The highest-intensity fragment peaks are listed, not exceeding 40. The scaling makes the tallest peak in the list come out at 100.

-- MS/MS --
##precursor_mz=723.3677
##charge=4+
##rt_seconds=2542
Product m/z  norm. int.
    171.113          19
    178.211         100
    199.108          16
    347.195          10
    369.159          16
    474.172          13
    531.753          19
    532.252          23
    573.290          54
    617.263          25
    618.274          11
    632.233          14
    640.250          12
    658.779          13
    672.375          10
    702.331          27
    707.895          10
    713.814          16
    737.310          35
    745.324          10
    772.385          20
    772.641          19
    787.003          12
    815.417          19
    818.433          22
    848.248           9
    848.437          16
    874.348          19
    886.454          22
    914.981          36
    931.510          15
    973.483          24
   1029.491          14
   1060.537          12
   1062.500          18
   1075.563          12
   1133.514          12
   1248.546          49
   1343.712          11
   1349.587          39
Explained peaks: y6 (818.43); y7 +I (931.51); y11++ (672.38); y12++ +A (707.90); y16++ (914.98); b4 (617.26); b8 (1062.50); b8++ (531.75); b8++ 13C (532.25)
First choice: YRC[Carbamidomethyl]HPGYKPTTDAPTTLIC[Carbamidomethyl]QKNLR
Estimated confidence: 90%
Runners-up: nothing close
Modifications: carbamidomethylation on C3 and carbamidomethylation on C19
Theoretical neutral mass: 2889.4378 Da
Precursor mass error: +1.3 ppm
Cleavages seen: 6 of 23
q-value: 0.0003
Precursor neutral mass: 2889.442 Da
Order taken from the database: Y1-H4, P5-K8, P9-D12, P14-L17, C19-R24

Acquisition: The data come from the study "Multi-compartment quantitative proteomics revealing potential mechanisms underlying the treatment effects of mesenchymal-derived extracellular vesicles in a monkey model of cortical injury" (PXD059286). The sample was sourced from Macaca mulatta. Cleavage enzyme: trypsin. MS2 spectra: HCD, acquired on Orbitrap Fusion Lumos.